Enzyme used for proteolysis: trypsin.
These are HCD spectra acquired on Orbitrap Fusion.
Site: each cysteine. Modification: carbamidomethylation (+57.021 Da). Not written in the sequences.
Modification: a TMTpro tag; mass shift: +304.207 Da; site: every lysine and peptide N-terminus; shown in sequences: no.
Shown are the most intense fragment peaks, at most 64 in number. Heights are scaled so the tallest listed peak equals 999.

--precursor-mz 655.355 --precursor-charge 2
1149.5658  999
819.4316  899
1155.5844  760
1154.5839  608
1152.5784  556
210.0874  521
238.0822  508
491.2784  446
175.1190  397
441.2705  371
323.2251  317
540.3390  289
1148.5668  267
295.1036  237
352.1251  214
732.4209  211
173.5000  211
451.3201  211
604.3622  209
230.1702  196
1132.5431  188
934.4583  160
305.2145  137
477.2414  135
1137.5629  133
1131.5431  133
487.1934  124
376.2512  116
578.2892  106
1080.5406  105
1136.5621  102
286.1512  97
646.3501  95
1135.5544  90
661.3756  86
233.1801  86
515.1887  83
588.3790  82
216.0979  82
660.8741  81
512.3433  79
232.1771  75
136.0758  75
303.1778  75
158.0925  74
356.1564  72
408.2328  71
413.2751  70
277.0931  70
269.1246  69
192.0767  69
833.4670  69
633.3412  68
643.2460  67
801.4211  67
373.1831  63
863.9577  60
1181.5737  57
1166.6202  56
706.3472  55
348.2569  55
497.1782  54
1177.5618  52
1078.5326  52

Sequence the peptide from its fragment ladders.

The precursor's neutral mass is 1308.695 Da, given m/z 655.355 and charge 2+.

The y-ion series, read from the C-terminus, with a start of 19.018 (water plus a proton):
y1 175.1190: +156.1012 = R
y2 303.1778: +128.0588 = Q
y4 477.2414: +174.0636 = a gap consistent with S + S
y5 578.2892: +101.0478 = T
y6 706.3472: +128.0580 = Q
y7 819.4316: +113.0844 = L/I
y8 934.4583: +115.0267 = D
Remaining mass between the last y ion and MH+: 375.24 = A with the terminal +304.21

Beginning at a proton (1.007), read the b ions from the N-terminus:
b1 376.2512: +375.2439 = A with the terminal +304.21
b2 491.2784: +115.0272 = D
b3 604.3622: +113.0838 = L/I
b4 732.4209: +128.0587 = Q
b5 833.4670: +101.0461 = T

What the steps support is ADLQT(174.0636 Da)QR; they leave the rest open. Each L may be isoleucine.

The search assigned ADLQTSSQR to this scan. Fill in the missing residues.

Gap 174.0636 -> SS (174.064)
Calculated mass 1308.696 Da; observed 1308.695 Da.

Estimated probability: 99%
Ion assignments: 175.1190 (y1), 303.1778 (y2), 477.2414 (y4), 578.2892 (y5), 706.3472 (y6), 819.4316 (y7), 934.4583 (y8), 376.2512 (b1), 491.2784 (b2), 604.3622 (b3), 732.4209 (b4), 833.4670 (b5), 158.0925 (y1-NH3), 286.1512 (y2-NH3), 373.1831 (y3-NH3), 801.4211 (y7-H2O), 348.2569 (a1), 646.3501 (precursor-H2O(2+)), 305.2145 (intact tag)